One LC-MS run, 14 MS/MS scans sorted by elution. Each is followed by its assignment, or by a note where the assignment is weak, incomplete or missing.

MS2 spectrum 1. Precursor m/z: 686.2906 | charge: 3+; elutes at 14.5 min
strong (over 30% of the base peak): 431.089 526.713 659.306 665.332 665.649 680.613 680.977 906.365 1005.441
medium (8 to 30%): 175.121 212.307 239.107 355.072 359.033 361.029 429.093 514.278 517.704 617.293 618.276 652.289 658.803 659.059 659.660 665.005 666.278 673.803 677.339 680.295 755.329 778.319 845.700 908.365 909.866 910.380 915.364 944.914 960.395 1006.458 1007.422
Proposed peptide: HTC(+57.02)EQVC(+57.02)HVGAC(+57.02)GEC(+57.02)PR (confidence 90%)
PTMs: carbamidomethylation on C3, carbamidomethylation on C7, carbamidomethylation on C12 and carbamidomethylation on C15 | Bond coverage: 9 of 16 | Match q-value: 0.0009
Assigned peaks: {"175.121": "y1 +R", "618.276": "y5", "778.319": "y6 +C(+57.02)", "906.365": "y8 +GA", "1005.441": "y9 +V", "909.866": "y15++", "960.395": "y16++ +T", "755.329": "b6", "915.364": "b7 +C(+57.02)", "526.713": "b8++ +H", "517.704": "b8-H2O++", "680.295": "prec-H2O+++", "680.613": "prec-NH3+++"}

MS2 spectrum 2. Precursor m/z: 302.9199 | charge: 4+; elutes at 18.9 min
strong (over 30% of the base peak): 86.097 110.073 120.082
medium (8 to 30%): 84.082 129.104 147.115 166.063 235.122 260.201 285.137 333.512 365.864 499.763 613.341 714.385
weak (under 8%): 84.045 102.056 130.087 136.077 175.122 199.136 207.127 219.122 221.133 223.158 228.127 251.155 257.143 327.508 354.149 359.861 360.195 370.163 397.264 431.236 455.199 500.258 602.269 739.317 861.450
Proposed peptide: LPHFTSEHIK (confidence 99%)
PTMs: none | Bond coverage: 8 of 9 | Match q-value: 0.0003
Assigned peaks: {"147.115": "y1 +K", "260.201": "y2 +I", "397.264": "y3 +H", "199.136": "y3++", "613.341": "y5 +SE", "714.385": "y6 +T", "861.450": "y7 +F", "431.236": "y7++", "499.763": "y8++ +H", "333.512": "y8+++", "365.864": "y9+++ +P", "129.104": "y1-H2O", "130.087": "y1-NH3", "207.127": "int(PH-CO)", "223.158": "int(HI-CO)", "235.122": "int(PH)", "251.155": "int(HI)", "257.143": "int(HF-CO)", "285.137": "int(HF)", "354.149": "int(SEH)", "84.045": "immonium E-H2O", "84.082": "immonium K-NH3", "86.097": "immonium L/I", "102.056": "immonium E", "110.073": "immonium H", "120.082": "immonium F"}

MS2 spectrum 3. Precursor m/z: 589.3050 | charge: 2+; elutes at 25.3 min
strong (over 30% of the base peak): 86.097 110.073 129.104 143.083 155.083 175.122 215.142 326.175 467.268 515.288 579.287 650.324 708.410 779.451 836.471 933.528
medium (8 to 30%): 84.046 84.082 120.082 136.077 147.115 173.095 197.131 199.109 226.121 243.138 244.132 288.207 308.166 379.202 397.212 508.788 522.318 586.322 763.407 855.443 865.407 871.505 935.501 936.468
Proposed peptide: QLAPYSDDLR (confidence 40%)
Assigned peaks: {"175.122": "y1 +R", "288.207": "y2 +L", "865.407": "y7", "84.046": "immonium Q-NH3", "86.097": "immonium L/I", "136.077": "immonium Y"}

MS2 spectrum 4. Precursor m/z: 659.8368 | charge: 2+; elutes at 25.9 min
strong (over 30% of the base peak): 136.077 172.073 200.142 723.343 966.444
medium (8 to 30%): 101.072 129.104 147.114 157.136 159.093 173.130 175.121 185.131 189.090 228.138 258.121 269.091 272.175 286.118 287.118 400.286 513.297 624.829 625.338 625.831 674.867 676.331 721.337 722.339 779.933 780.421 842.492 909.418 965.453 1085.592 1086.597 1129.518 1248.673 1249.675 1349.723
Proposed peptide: ALEDTLAETEAR (confidence 45%)
Assigned peaks: {"175.121": "y1 +R", "676.331": "y6", "185.131": "b2 +AL", "157.136": "a2"}

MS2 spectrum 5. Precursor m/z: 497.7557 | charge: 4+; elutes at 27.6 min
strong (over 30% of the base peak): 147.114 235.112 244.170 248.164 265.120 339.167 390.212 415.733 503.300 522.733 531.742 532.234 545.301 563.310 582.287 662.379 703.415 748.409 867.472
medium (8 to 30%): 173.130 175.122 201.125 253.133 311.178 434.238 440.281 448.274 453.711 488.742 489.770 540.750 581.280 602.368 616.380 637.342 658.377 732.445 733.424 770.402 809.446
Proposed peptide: SNHSLHETSSVFVDSLTK (confidence 90%)
PTMs: none | Bond coverage: 7 of 17 | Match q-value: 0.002
Assigned peaks: {"147.114": "y1 +K", "248.164": "y2 +T", "563.310": "y5 +DSL", "662.379": "y6 +V", "809.446": "y7 +F", "453.711": "b8++", "540.750": "b10++ +SS", "545.301": "y5-H2O", "489.770": "y9-NH3++", "531.742": "b10-H2O++", "532.234": "b10-NH3++", "581.280": "b11-H2O++"}

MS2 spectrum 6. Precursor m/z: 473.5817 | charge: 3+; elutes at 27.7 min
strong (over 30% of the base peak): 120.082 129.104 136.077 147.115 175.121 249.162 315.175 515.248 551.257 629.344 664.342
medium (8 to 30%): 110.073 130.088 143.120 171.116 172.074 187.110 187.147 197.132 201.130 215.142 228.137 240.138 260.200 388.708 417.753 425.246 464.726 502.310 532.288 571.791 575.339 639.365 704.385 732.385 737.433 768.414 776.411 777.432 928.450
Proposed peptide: YILTC(+57.02)EHDVLR (confidence 99%)
PTMs: carbamidomethylation on C5 | Bond coverage: 6 of 10 | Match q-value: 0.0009
Assigned peaks: {"175.121": "y1 +R", "639.365": "y5", "768.414": "y6 +E", "464.726": "y7++ +C(+57.02)", "515.248": "y8++ +T", "571.791": "y9++ +L", "249.162": "a2", "110.073": "immonium H", "136.077": "immonium Y"}

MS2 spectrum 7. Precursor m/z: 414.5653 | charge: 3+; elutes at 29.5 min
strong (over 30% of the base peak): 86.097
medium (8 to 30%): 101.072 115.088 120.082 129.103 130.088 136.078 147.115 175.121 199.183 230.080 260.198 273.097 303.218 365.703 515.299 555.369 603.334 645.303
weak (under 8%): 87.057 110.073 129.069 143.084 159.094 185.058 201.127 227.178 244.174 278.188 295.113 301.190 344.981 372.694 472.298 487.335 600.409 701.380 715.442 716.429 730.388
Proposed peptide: AADGILWPDKR (confidence 75%)
Assigned peaks: {"175.121": "y1 +R", "303.218": "y2 +K", "515.299": "y4 +PD", "701.380": "y5 +W", "143.084": "b2 +AA", "115.088": "a2", "86.097": "immonium L/I", "159.094": "immonium W"}

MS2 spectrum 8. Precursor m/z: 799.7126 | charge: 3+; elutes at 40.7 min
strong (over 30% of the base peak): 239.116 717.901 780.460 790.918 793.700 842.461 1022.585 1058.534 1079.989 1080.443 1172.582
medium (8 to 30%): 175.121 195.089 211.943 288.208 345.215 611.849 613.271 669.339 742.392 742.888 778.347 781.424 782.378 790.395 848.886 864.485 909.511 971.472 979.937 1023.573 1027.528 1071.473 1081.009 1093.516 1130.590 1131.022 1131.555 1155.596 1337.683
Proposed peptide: HTTVFDNTN(+0.98)GHNSEPWAAELR (confidence 80%) / HTTVFDN(+0.98)TNGHNSEPWAAELR (confidence 10%)
Too few site-determining ions to place the modification firmly.
Assigned peaks for the leading candidate: {"175.121": "y1 +R", "288.208": "y2 +L", "842.461": "y7", "1058.534": "y9 +SE", "1172.582": "y10 +N", "848.886": "y15++", "979.937": "y17++ +FD", "1079.989": "y19++ +TV", "239.116": "b2 +HT", "613.271": "b11++", "793.700": "prec-H2O+++", "195.089": "int(GH)"}

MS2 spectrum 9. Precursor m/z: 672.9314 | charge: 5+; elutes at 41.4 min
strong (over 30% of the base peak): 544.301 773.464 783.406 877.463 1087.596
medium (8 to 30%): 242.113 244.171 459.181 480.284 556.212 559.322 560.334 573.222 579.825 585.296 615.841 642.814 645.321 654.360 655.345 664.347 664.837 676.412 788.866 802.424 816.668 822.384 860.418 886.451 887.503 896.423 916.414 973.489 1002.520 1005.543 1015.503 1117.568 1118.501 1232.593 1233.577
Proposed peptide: VVRPDSELGERPPEDN(+0.98)QSFQYDHEAFLGK (confidence 30%)
Assigned peaks: {"822.384": "y21+++", "654.360": "b6", "783.406": "b7 +E", "896.423": "b16++"}

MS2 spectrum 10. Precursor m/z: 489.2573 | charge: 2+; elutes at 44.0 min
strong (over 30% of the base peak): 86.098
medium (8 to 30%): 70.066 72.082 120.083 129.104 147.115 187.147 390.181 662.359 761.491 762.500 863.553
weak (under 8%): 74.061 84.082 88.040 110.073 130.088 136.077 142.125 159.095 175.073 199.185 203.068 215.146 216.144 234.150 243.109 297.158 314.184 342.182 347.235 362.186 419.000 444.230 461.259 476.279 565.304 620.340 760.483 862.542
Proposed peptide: DSLWEISK (confidence 90%)
PTMs: none | Bond coverage: 6 of 7 | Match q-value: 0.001
Assigned peaks: {"147.115": "y1 +K", "234.150": "y2 +S", "347.235": "y3 +I", "476.279": "y4 +E", "662.359": "y5 +W", "203.068": "b2 +DS", "129.104": "y1-H2O", "130.088": "y1-NH3", "88.040": "a1", "175.073": "a2", "84.082": "immonium K-NH3", "86.098": "immonium L/I", "159.095": "immonium W"}

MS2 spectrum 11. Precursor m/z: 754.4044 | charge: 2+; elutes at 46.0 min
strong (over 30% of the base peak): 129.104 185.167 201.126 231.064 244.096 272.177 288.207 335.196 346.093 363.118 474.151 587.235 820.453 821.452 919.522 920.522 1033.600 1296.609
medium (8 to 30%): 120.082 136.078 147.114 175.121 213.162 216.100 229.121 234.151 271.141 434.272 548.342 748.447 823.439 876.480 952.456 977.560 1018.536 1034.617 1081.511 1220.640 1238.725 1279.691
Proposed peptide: DISSQTQSIYIPR (confidence 80%)
Assigned peaks: {"175.121": "y1 +R", "272.177": "y2 +P", "748.447": "y6", "977.560": "y8 +TQ", "1279.691": "y11 +SSQ", "229.121": "b2 +DI", "201.126": "a2", "136.078": "immonium Y"}

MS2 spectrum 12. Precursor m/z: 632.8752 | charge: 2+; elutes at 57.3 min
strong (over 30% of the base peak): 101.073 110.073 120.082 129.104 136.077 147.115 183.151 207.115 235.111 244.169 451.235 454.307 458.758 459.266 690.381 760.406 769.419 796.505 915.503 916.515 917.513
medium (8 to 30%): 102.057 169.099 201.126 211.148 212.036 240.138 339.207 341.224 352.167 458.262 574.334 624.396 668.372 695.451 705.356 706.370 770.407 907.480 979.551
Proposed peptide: GGGPTVTAGLPLPK (confidence 90%)
PTMs: none | Bond coverage: 5 of 13 | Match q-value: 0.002
Assigned peaks: {"147.115": "y1 +K", "244.169": "y2 +P", "454.307": "y4 +PL", "695.451": "y7 +AGL", "796.505": "y8 +T", "129.104": "y1-H2O", "352.167": "b5-H2O", "451.235": "b6-H2O", "339.207": "int(AGLP)"}

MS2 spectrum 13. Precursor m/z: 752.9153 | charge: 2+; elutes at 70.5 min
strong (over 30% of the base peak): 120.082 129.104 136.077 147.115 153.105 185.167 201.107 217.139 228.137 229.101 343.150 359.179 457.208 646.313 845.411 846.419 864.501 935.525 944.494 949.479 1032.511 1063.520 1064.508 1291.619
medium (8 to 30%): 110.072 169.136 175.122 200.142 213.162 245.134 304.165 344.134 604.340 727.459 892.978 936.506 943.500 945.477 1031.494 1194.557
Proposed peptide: INDNIAIFTEVQK (confidence 85%)
PTMs: none | Bond coverage: 6 of 12 | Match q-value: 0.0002
Assigned peaks: {"147.115": "y1 +K", "604.340": "y5", "864.501": "y7 +IF", "935.525": "y8 +A", "228.137": "b2 +IN", "457.208": "b4 +DN", "129.104": "y1-H2O", "200.142": "a2", "120.082": "immonium F"}

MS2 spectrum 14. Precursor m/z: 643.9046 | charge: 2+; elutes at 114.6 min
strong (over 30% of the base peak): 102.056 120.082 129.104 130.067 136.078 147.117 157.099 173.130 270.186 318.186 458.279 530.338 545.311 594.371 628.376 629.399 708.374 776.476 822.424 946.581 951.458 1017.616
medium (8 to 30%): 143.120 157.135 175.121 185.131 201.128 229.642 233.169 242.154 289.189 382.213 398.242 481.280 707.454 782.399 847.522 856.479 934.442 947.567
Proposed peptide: VGLGFAIAAAVVAK (confidence 70%)
Assigned peaks: {"147.117": "y1 +K", "629.399": "y7", "1017.616": "y11", "594.371": "y13++ +GL", "157.099": "b2 +VG", "270.186": "b3 +L", "545.311": "b6 +GFA", "201.128": "y2-NH3", "129.104": "a2", "242.154": "int(AAV)", "318.186": "int(LGF)", "120.082": "immonium F"}

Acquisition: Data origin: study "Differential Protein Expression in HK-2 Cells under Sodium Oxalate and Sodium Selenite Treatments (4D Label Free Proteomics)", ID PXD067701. The sample derives from Homo sapiens. Sample details: strain: HK-2; material: cells; treatment: sodium oxalate. Cleavage enzyme: trypsin. Spectra were recorded on Q Exactive using HCD fragmentation.